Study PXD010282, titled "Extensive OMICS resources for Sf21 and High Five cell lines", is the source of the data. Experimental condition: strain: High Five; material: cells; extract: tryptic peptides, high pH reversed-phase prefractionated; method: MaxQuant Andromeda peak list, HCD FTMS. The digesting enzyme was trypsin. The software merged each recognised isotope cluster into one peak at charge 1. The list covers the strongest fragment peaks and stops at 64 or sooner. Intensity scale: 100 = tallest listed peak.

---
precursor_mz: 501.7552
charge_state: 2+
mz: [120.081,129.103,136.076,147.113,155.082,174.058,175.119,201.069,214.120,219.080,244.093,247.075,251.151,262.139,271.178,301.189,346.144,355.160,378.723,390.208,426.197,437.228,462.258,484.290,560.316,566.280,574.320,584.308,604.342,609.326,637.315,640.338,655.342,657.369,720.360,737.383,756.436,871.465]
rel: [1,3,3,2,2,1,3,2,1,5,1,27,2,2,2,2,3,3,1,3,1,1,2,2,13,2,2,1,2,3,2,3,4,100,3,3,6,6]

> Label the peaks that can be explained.
155.082: internal-PG
175.119: y_1+
219.080: a_2+
247.075: b_2+
346.144: b_3+
378.723: y_7++
390.208: y_3+
560.316: y_5+
640.338: y_6-NH3+
657.369: y_6+
756.436: y_7+
871.465: y_8+

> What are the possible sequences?
* MDVPGLSQR	99%

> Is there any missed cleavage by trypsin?
Zero.

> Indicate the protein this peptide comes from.
Cell division cycle and apoptosis regulator protein 1-like (LOC113500549, A0A7E5W9M1, Trichoplusia ni), residues 269 to 277.